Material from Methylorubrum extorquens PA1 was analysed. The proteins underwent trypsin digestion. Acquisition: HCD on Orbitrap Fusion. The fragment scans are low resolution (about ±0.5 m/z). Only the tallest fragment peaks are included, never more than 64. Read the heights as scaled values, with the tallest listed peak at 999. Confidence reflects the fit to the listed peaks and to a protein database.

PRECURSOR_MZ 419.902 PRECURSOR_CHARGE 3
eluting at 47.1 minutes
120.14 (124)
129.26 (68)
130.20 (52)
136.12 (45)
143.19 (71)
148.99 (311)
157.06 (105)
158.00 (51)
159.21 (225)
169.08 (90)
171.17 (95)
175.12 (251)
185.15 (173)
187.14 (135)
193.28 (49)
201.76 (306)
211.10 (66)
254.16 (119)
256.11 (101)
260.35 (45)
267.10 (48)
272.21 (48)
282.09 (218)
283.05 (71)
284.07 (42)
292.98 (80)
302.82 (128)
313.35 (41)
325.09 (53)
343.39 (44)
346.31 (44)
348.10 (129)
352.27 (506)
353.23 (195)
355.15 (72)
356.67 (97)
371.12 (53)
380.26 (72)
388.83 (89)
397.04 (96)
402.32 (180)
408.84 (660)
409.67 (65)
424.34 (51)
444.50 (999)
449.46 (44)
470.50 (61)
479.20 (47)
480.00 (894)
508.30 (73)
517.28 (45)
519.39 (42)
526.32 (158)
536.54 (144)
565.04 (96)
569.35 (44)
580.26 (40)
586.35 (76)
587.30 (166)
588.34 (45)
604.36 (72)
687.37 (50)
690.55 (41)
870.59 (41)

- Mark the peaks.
  - y1-H2O, 157.06
- a2, 159.21
- b2-H2O, 169.08
- y1, 175.12
- b2, 187.14
- y3^2, 201.76
- a3, 272.21
- b3-H2O, 282.09
- y5^2, 302.82
- y6^2, 352.27
- y3, 402.32
- y7^2, 408.84
- b5-H2O, 424.34
- y8^2, 444.50
- y9^2, 480.00
- y4, 517.28
- y10^2, 536.54
- y11^2, 565.04
- y5-H2O, 586.35
- y5-NH3, 587.30
- y5-NH3 isotope, 588.34
- y5, 604.36

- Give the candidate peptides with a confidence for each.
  {"EGLAALVSDARR": "near certain, 99%"}

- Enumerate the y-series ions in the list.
  y1, y3, y4, y5, y6, y7, y8, y9, y10 and y11.

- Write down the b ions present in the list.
  b2.